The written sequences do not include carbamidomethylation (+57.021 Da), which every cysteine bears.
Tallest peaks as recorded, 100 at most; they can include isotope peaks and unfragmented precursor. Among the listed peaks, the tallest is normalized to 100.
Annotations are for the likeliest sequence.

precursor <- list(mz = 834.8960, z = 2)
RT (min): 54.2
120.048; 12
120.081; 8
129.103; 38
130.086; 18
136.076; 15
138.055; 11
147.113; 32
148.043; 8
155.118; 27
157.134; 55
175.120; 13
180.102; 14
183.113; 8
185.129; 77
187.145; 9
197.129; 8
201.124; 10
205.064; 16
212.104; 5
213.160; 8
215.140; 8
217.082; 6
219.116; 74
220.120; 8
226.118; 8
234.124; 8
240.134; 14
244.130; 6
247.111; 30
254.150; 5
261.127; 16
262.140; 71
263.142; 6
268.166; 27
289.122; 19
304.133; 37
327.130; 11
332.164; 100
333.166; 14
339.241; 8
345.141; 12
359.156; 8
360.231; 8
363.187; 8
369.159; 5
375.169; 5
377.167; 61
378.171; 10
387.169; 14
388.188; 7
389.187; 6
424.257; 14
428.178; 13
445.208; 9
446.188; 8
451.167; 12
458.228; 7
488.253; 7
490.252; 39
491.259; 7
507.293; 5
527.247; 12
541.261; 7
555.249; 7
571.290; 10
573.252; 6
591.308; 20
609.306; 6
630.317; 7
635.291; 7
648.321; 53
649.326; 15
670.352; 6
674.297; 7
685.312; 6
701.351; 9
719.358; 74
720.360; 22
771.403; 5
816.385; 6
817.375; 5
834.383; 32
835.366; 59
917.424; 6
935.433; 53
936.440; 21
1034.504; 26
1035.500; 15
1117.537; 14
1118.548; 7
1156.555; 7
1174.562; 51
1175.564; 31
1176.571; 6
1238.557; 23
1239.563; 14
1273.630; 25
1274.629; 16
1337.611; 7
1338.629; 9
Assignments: y1 +K (147.113), y2 +D (262.140), y3 +D (377.167), y4 +I (490.252), y6 +GT (648.321), y7 +A (719.358), y9 +TD (935.433), y10 +V (1034.504), y12 +GM[+15.9949] (1238.557), b2 +AL (185.129), b3 +M[+15.9949] (332.164), b5 +VG (488.253), b6 +M[+15.9949] (635.291), y1-H2O (129.103), y1-NH3 (130.086), y2-H2O (244.130), y3-H2O (359.156), y7-H2O (701.351), y9-H2O (917.424), y11-CH4SO (1117.537), y12-CH4SO (1174.562), y13-CH4SO (1273.630), b3-CH4SO (268.166), b5-CH4SO (424.257), b6-CH4SO (571.290), b8-CH4SO (771.403), a2 (157.134), int(VT-H2O) (183.113), int(TI-CO) (187.145), int(TI-H2O) (197.129), int(VT) (201.124), int(GM[+15.9949]) (205.064), int(TI) (215.140), int(TD) (217.082), int(M[+15.9949]V-CO) (219.116), int(M[+15.9949]V) (247.111), int(LM[+15.9949]) (261.127), int(M[+15.9949]VG) (304.133), int(TDAG) (345.141), int(M[+15.9949]VGM[+15.9949]) (451.167), int(M[+15.9949]V-CO) iso1 (220.120), y2 iso1 (263.142), b3 iso1 (333.166), y3 iso1 (378.171), y4 iso1 (491.259), y6 iso1 (649.326), y7 iso1 (720.360), y9 iso1 (936.440), y10 iso1 (1035.500), y11-CH4SO iso1 (1118.548), y12-CH4SO iso1 (1175.564), y12-CH4SO iso2 (1176.571), y12 iso1 (1239.563), y13-CH4SO iso1 (1274.629)
Top hit: ALM[+15.9949]VGM[+15.9949]VTDAGTIDDK (99%)
Modified residues: oxidation on M3 and oxidation on M6
Share of listed intensity explained: 73%
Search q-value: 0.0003
Order taken from the database: A1-L2, T8-D9, G11-T12

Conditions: Species of origin: Treponema denticola ATCC 35405. Recorded for this sample: strain: ATCC 35405. Protease used: trypsin. Run on Q Exactive, fragmented with HCD.